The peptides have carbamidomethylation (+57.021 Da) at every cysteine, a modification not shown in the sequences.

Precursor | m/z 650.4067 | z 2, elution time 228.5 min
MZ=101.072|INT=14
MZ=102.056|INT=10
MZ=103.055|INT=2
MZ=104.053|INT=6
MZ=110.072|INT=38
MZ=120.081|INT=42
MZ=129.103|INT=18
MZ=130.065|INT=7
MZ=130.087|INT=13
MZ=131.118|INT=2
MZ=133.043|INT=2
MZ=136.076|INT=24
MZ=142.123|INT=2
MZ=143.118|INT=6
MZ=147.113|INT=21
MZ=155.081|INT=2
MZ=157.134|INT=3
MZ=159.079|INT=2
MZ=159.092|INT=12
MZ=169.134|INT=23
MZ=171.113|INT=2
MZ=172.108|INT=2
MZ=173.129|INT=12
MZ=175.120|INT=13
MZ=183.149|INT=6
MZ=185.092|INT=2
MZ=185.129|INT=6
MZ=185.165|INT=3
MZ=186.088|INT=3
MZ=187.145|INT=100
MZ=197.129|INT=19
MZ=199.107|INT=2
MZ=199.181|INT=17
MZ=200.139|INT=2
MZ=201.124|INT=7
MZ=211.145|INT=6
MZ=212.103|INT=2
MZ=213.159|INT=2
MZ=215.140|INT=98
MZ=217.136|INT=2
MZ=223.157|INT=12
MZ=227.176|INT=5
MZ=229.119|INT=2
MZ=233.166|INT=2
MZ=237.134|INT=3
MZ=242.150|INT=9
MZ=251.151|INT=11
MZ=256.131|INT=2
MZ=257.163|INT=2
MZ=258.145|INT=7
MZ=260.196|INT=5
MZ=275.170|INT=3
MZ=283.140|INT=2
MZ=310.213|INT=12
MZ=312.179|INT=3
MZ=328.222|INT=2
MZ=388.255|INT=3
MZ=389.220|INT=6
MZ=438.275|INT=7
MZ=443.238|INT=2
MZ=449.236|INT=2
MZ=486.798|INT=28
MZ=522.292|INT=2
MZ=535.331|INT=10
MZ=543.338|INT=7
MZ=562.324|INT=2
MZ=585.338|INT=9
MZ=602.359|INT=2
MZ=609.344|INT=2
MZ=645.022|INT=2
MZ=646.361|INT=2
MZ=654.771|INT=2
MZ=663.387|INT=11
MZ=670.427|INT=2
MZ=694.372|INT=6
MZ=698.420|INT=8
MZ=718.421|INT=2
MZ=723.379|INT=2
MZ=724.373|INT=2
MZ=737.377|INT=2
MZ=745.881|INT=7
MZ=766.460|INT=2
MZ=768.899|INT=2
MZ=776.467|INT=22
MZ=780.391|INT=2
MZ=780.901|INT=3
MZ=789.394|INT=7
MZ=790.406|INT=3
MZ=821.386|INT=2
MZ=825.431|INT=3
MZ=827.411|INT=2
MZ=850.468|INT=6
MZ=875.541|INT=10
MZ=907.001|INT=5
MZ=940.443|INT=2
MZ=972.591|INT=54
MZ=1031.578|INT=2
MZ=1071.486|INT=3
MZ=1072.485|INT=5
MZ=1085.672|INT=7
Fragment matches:
147.113  y1
275.170  y2
388.255  y3
535.331  y4
663.387  y5
776.467  y6
875.541  y7
438.275  y7 2+
972.591  y8
486.798  y8 2+
1085.672  y9
543.338  y9 2+
215.140  b2
328.222  b3
129.103  y1-H2O
130.087  y1-NH3
257.163  y2-H2O
258.145  y2-NH3
646.361  y5-NH3
197.129  b2-H2O
310.213  b3-H2O
187.145  a2
183.149  int(LP-CO)
185.165  int(VI-CO)
199.181  int(LL-CO)
211.145  int(LP)
213.159  int(VI)
227.176  int(LL)
242.150  int(IQ)
389.220  int(IQF)
585.338  int(PVIQF)
101.072  Q immonium
120.081  F immonium
Assignment: TLLPVIQFLQK - confident
Modified residues: none | Molecular formula: C63H106N14O15 | Calculated mass: 1298.7962 Da | Explained intensity: 63% | Cleavages seen: 9 of 10 | Source protein: Periodic tryptophan protein 2 homolog (PWP2, Q15269) | Residues: 840-850 | Residues whose order the peaks leave open: T1-L2

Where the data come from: Origin (species): Homo sapiens. The sample: material: cells; extract: HLA class I bound peptides (immunoprecipitation); fraction: SCX fraction 3. How were the ions fragmented? By HCD.